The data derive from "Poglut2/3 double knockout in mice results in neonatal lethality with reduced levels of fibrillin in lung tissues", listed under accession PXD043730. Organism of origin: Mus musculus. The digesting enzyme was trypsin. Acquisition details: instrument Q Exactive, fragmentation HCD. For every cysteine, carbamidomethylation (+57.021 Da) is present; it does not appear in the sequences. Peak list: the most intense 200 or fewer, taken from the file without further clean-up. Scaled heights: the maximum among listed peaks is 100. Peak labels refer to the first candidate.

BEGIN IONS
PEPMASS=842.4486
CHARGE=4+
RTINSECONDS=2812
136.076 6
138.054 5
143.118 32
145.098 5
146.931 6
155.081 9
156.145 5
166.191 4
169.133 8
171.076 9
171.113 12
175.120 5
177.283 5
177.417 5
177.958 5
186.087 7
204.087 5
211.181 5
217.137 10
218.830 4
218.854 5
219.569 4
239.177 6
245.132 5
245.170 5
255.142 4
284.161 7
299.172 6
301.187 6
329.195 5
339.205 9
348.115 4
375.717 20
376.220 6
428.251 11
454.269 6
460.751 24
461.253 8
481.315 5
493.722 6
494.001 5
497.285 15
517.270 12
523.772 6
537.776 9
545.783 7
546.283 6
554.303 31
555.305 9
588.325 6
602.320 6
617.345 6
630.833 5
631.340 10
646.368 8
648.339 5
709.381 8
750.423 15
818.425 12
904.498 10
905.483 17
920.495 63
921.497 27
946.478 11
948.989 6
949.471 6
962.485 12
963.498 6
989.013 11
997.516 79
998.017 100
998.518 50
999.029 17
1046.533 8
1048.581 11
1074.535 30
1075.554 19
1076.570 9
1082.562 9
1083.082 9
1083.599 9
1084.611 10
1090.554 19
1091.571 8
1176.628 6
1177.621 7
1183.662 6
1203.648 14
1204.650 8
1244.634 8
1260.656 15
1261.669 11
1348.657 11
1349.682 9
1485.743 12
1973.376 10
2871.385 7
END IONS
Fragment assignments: nothing assigned
Candidate peptides: no reliable match